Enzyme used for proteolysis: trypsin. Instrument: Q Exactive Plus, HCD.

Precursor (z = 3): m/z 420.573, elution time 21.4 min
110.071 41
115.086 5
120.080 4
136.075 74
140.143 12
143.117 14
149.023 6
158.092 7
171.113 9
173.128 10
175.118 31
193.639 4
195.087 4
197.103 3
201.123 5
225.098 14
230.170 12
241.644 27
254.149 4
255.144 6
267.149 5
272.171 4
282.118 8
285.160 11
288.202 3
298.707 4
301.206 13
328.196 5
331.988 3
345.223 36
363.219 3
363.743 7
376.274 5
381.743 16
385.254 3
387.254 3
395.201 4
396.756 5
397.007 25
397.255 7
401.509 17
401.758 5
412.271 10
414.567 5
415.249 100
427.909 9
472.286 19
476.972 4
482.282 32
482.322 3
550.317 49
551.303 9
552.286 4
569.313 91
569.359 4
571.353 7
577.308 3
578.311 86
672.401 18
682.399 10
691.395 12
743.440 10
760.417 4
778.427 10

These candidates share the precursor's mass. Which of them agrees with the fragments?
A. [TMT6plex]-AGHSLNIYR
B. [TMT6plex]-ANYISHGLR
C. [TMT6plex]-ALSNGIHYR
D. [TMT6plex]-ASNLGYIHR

B, that is, [TMT6plex]-ANYISHGLR. How many b and y ions match? 2 for A, 13 for B, 3 for C and 3 for D.

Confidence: secure
Assigned peaks: 110.071 -> imm(H) | 136.075 -> imm(Y) | 143.117 -> GL-28 internal | 158.092 -> y1-17 | 171.113 -> GL internal | 173.128 -> IS-28 internal | 175.118 -> y1 | 195.087 -> HG internal | 197.103 -> SH-28 internal | 201.123 -> IS internal | 225.098 -> SH internal | 230.170 -> whole tag | 241.644 -> y4^2 | 282.118 -> SHG internal | 285.160 -> y5^2 | 288.202 -> y2 | 301.206 -> b1 | 328.196 -> y3-17 | 345.223 -> y3 | 387.254 -> a2 | 395.201 -> ISHG internal | 414.567 -> parent-18^3 | 415.249 -> b2 | 482.282 -> y4 | 550.317 -> a3 | 551.303 -> y5-18 | 552.286 -> y5-17 | 569.313 -> y5 | 578.311 -> b3 | 682.399 -> y6 | 691.395 -> b4 | 760.417 -> b5-18 | 778.427 -> b5